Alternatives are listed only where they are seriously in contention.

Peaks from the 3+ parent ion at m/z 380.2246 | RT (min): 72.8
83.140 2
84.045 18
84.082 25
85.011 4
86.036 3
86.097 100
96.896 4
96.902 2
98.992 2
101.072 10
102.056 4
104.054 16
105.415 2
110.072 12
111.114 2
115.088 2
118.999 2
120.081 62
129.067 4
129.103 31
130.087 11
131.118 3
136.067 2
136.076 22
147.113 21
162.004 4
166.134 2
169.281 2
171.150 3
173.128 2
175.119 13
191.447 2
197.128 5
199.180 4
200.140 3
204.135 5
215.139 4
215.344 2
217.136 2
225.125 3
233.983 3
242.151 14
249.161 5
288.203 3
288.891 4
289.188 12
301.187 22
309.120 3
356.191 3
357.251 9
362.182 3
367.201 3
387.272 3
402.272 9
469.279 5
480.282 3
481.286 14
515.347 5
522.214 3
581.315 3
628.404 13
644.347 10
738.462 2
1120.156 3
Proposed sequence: LQNLQLQPGK - confident
Formula: C50H87N15O15
Monoisotopic mass: 1137.6506 Da
Precursor mass error: +1.2 ppm
From protein: Sterol carrier protein 2 (Scp2, P32020)
Stretches of unproven order: L1-Q2, Q5-Q7
Labelled peaks: 147.113 -> y1; 204.135 -> y2; 301.187 -> y3; 242.151 -> b2; 356.191 -> b3; 469.279 -> b4; 129.103 -> y1-H2O; 130.087 -> y1-NH3; 225.125 -> b2-NH3; 84.045 -> immonium Q-NH3; 84.082 -> immonium K-NH3; 86.097 -> immonium L/I; 101.072 -> immonium Q

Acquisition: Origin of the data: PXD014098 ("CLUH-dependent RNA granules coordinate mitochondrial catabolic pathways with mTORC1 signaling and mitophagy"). The specimen is from Mus musculus. Sample details: material: primary hepatocytes; genotype: liver-specific Cluh knockout. Enzyme used for proteolysis: trypsin. Fragmentation: HCD; instrument: Q Exactive.